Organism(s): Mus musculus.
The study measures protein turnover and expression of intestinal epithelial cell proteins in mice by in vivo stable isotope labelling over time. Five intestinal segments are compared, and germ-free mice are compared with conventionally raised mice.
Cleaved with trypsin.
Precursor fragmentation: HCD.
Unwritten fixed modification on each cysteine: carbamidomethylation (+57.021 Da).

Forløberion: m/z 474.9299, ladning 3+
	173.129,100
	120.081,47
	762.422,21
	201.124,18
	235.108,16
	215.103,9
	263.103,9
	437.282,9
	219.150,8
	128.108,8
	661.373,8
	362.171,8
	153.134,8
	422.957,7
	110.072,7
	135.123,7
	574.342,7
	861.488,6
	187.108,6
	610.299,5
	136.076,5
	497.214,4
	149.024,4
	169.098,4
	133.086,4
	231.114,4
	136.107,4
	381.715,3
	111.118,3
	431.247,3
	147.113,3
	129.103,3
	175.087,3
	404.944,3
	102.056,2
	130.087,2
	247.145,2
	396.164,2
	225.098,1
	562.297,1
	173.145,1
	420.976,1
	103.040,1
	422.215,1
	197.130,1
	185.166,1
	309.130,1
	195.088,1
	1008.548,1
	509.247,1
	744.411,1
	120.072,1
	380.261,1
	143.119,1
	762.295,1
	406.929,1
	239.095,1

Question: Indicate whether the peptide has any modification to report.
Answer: Yes, namely a heavy SILAC label on K13.

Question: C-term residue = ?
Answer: Lysine, symbol K.

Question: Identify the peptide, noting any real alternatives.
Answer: SIVDFVTSHGNIK(+6) - 99%

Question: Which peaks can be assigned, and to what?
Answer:
imm(H)	110.07
imm(F)	120.08
y1-H2O	135.12
y1-NH3	136.11
y1	153.13
a2	173.13
internal VD-CO	187.11
internal HG	195.09
b2	201.12
internal VD	215.10
internal FV-CO	219.15
internal SH	225.10
internal DF-CO	235.11
internal FV	247.15
internal DF	263.10
internal HGN	309.13
internal VDF	362.17
y3	380.26
y7 2+	381.72
internal SHGN	396.16
internal HGNI	422.22
y8 2+	431.25
y4	437.28
y5	574.34
y6	661.37
y7-H2O	744.41
y7	762.42
y8	861.49

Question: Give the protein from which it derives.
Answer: Carboxypeptidase A1 (Cpa1, Q7TPZ8), residues 288 to 300.

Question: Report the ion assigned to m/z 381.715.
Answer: Ion: y7 2+. m/z: 381.715. Corresponds to the last 7 residues (TSHGNIK), charge 2+.